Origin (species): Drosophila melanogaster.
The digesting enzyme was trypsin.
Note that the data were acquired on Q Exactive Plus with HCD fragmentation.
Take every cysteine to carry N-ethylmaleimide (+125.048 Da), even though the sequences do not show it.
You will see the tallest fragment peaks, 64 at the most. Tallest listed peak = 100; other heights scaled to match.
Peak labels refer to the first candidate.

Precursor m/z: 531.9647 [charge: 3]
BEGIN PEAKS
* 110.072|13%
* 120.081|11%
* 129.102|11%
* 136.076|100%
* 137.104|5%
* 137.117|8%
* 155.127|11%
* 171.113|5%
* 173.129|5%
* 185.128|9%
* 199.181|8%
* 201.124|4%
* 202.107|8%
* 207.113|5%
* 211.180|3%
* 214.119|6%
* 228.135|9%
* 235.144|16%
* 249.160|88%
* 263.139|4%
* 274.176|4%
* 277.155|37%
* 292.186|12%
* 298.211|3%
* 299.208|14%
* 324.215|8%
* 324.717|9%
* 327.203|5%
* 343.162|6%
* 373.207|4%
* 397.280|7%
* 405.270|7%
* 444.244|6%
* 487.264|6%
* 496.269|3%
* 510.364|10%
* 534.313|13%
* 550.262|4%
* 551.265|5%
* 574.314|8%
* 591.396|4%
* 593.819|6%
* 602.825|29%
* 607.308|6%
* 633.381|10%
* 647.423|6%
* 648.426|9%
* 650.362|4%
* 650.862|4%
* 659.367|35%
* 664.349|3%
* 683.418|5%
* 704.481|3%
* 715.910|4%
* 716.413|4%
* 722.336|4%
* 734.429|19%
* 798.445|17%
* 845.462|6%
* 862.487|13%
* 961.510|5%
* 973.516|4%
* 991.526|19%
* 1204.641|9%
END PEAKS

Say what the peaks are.
136.076 is immonium Y; 249.160 is a(2); 277.155 is b(2); 659.367 is y(12)++; 602.825 is y(11)++; 734.429 is y(6); 991.526 is y(8); 862.487 is y(7); 534.313 is y(4); 110.072 is immonium H; 292.186 is y(2); 155.127 is y(1); 633.381 is y(5); 228.135 is int(IGG); 1204.641 is y(11); 574.314 is y(10)++; 137.117 is y(1)-H2O; 405.270 is y(3); 487.264 is y(8)-H2O++; 214.119 is int(GGV); 593.819 is y(11)-H2O++; 343.162 is int(GGVE); 845.462 is y(7)-NH3; 327.203 is int(IGGV); 171.113 is int(IG); 173.129 is int(TV-CO); 650.862 is y(12)-H2O++ isotope; 973.516 is y(8)-H2O; 650.362 is y(12)-H2O++; 201.124 is int(TV); 716.413 is y(6)-H2O; 274.176 is y(2)-H2O; 715.910 is y(13)++; 496.269 is y(8)++

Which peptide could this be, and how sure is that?
YLIGGVEQTVELHK(+8.01) (prob. 99%)

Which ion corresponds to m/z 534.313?
For m/z 534.313, the assignment is y(4): the last 4 residues (ELHK), charge 1+.

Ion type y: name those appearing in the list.
y1, y2, y3, y4, y5, y6, y7, y8, y10, y11, y12 and y13.

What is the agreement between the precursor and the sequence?
The deviation from the calculated m/z of 531.9624 is +4.3 ppm.

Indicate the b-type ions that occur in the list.
b2.